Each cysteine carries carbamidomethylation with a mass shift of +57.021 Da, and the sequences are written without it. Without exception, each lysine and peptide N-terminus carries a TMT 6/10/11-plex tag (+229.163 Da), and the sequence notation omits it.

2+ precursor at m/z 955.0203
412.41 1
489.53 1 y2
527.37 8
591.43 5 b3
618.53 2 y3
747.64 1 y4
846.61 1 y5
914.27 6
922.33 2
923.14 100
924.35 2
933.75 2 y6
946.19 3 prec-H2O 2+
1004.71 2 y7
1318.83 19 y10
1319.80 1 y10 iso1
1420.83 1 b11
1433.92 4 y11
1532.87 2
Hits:
  M[+15.9949]VN[+0.9840]SNLASVEELK [90%]
  M[+15.9949]VNSN[+0.9840]LASVEELK [5%]
Modifications: oxidation on M1 and deamidation on N3
Calculated monoisotopic mass: 1908.0280 Da
Mass error: -1.0 ppm
Intensity explained: 26%
Protein match: Pyruvate dehydrogenase E1 component subunit alpha, somatic form, mitochondrial (Pdha1, P35486)
Species: Mus musculus
Precursor neutral mass: 1908.026 Da

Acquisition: In terms of species, the sample is from Mus musculus. Sample details: strain: Diversity Outbred; material: heart; mixed in run: 10 mice of ages 6, 12 and 18 months, both sexes. Proteolytic enzyme: trypsin. Fragmentation: CID; instrument: Orbitrap Fusion. The fragment scans are low resolution (about ±0.5 m/z).